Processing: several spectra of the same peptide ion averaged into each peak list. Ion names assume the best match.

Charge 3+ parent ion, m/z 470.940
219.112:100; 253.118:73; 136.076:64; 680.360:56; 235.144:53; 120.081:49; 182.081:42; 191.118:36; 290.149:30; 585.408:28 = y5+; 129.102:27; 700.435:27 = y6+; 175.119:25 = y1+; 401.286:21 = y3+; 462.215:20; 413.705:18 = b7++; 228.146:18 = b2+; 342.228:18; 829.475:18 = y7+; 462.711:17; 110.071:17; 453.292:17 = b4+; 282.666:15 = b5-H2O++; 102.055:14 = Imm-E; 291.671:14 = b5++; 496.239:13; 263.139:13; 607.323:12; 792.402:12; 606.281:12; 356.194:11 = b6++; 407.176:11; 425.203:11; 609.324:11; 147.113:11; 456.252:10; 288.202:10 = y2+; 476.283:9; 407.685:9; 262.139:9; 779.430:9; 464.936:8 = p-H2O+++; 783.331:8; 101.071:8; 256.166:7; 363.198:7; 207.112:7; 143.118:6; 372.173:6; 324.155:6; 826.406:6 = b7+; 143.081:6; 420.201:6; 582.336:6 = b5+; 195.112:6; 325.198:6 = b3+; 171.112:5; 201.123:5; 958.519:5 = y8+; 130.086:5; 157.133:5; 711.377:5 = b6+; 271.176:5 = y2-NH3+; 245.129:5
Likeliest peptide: RAPKED(+14.02)DLALLR
Match confidence: 0.98
Chemical formula: C61H107N19O19; Bond coverage: 9 of 11; Order not fixed by the main ion series: R1-A2, L8-A9

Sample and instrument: The specimen is from Escherichia coli. Fragmented using HCD.